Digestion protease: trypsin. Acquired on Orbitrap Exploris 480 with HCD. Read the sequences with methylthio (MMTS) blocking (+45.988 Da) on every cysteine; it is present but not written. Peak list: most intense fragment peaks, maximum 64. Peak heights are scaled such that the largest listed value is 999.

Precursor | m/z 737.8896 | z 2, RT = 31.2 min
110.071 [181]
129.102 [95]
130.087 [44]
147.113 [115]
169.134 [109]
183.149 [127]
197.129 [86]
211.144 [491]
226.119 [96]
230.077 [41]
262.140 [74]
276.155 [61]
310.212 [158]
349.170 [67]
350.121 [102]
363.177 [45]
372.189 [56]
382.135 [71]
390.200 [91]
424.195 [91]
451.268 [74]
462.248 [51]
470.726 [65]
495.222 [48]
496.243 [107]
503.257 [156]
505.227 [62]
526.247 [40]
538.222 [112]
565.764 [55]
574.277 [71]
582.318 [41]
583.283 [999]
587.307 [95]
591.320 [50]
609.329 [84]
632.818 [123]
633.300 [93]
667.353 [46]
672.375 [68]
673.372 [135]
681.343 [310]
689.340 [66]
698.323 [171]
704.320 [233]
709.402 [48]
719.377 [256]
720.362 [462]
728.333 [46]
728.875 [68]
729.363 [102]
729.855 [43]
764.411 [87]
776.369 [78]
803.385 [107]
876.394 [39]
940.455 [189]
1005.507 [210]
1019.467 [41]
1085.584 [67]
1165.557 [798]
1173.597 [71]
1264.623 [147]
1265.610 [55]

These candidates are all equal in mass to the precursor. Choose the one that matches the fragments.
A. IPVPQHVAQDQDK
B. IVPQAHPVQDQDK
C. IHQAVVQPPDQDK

A fits best. Matched b and y fragment ions: 17 for A, 9 for B and 6 for C.

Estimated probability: 0.99
Ion assignments: H immonium at 110.071 | y1-H2O at 129.102 | y1-NH3 at 130.087 | y1 at 147.113 | int PV-CO at 169.134 | a2 at 183.149 | int PV at 197.129 | b2 at 211.144 | int PQ at 226.119 | y2 at 262.140 | b3 at 310.212 | int PQH at 363.177 | y3-H2O at 372.189 | y3 at 390.200 | int VPQH at 462.248 | y8++ at 470.726 | y4 at 505.227 | y9-NH3++ at 526.247 | y10-H2O++ at 574.277 | y10++ at 583.283 | y11++ at 632.818 | b6 at 672.375 | y12++ at 681.343 | y6 at 704.320 | prec-H2O++ at 728.875 | prec-NH3++ at 729.363 | y7 at 803.385 | y8 at 940.455 | b10 at 1085.584 | y10 at 1165.557 | y11 at 1264.623